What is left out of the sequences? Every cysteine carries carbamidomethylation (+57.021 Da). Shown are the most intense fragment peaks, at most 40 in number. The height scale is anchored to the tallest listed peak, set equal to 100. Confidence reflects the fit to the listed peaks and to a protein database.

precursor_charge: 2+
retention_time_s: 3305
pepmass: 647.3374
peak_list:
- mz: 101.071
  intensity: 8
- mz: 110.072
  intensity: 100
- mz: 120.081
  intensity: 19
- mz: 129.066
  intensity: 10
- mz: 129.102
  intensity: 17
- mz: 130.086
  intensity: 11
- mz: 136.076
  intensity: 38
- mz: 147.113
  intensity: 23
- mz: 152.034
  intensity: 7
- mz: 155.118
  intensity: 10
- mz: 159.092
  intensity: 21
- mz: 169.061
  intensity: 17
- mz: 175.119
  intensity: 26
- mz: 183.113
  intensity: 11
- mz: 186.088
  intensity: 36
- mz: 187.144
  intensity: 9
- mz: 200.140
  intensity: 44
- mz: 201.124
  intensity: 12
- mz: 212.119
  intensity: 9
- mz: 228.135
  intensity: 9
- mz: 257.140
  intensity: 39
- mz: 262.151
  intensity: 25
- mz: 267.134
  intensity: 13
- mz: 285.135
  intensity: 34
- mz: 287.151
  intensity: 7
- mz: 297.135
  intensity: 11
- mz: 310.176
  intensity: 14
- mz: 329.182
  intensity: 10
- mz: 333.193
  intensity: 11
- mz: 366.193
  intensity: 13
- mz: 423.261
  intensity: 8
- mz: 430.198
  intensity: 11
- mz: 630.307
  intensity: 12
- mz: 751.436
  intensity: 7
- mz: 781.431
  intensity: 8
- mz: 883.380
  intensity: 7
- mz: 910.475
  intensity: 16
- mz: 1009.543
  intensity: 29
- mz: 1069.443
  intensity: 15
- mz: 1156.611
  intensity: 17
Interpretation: HFVEENLLHR, secure, 99%
Mods: none
Chemical formula: C58H88N18O16
Monoisotopic mass: 1292.6626 Da
Precursor error: -1.8 ppm
Share of listed intensity explained: 47%
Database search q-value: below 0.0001
Precursor neutral mass: 1292.660 Da
Order taken from the database: E5-H9
Peak assignments:
110.072,immonium H
200.140,internal NL-CO
257.140,a(2)
285.135,b(2)
1009.543,y(8)
175.119,y(1)
120.081,immonium F
1156.611,y(9)
910.475,y(7)
366.193,b(3)-H2O
228.135,internal NL
781.431,y(6)

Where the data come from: Sample origin: Staphylococcus aureus. Conditions of this sample: strain: SA191REV (sequence type 239); material: cells; medium: LB. The protein sample was treated with trypsin for digestion. Instrument of acquisition: Q Exactive HF.